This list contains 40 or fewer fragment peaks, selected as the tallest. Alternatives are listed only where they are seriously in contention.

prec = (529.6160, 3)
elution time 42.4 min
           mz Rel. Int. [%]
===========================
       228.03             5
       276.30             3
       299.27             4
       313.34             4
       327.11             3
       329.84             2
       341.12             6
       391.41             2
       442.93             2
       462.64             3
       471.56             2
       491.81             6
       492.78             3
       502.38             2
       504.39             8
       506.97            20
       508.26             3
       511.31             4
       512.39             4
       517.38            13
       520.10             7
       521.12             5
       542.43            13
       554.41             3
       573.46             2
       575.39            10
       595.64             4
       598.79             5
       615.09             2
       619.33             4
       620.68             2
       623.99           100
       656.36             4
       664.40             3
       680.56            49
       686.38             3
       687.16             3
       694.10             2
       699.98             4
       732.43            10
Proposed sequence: GGILGRPM[Oxidation]DVAIDTR, 99%
Molecular formula: C66H115N21O22S | Explained intensity: 65%
Peak assignments:
mz,ion
276.30,y2
504.39,y4
506.97,b10++
517.38,y9++
542.43,b11++
554.41,b6
575.39,y5
623.99,y11++
680.56,y12++

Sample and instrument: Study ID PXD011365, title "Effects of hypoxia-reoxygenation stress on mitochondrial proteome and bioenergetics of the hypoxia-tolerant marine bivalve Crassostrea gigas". The sample was prepared from Magallana gigas. The study asks how hypoxia-reoxygenation stress changes mitochondrial function and the mitochondrial proteome and phosphoproteome of the hypoxia-tolerant Pacific oyster. Gill mitochondria from oysters exposed to normoxia (control), 24 h hypoxia, or hypoxia followed by 1 h reoxygenation were analysed. Total mitochondrial proteome (n=3 per condition) and phosphoprotein-enriched fractions (n=5 per condition) were measured. Conditions of this sample: material: gill mitochondria. The peptides come from proteins digested with trypsin. Fragmentation was done with CID. MS2 resolution: low (0.5 m/z tolerance).